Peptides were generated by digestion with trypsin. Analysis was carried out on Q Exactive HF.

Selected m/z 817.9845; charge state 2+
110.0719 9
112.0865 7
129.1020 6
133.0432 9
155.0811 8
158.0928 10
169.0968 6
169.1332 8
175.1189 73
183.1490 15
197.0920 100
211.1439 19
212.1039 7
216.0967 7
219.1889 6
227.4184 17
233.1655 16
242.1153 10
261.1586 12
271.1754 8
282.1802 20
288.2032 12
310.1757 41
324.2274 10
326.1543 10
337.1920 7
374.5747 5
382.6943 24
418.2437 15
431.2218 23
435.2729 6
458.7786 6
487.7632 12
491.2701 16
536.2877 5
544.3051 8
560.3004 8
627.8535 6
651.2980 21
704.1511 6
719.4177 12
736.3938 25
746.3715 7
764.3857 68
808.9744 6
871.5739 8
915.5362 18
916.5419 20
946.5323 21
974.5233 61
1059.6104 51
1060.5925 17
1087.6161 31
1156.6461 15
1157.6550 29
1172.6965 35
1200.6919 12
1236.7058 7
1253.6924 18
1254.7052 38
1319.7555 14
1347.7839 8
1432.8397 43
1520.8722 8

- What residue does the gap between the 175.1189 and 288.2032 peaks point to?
  A residue mass of 113.0841, that of leucine or isoleucine (L/I), matches the observed gap of 113.0843.

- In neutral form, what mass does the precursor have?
  Mass (neutral) 1633.954 Da, computed as (m/z − 1.00728) × 2.

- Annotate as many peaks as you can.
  [(175.1189, "y1"), (288.2032, "y2"), (435.2729, "y3"), (871.5739, "y7"), (491.2701, "b1"), (651.2980, "b2"), (764.3857, "b3"), (974.5233, "b5"), (1087.6161, "b6"), (1200.6919, "b7"), (1347.7839, "b8"), (158.0928, "y1-NH3"), (271.1754, "y2-NH3"), (418.2437, "y3-NH3"), (746.3715, "b3-H2O"), (736.3938, "a3"), (946.5323, "a5"), (1059.6104, "a6"), (1172.6965, "a7"), (808.9744, "prec-H2O²⁺"), (324.2274, "internal LPL"), (112.0865, "imm R-NH3"), (133.0432, "imm C(cam)")]

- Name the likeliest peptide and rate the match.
  - [iTRAQ8plex]-E[Carbamidomethyl]C[Carbamidomethyl]LPLIIFLR, probable

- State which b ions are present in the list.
  b1, b2, b3, b5, b6, b7 and b8.

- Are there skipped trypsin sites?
  No missed sites.

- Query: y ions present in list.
  y1, y2, y3 and y7.

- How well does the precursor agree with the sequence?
  Referenced to the computed m/z of 817.9839, the error is +0.7 ppm.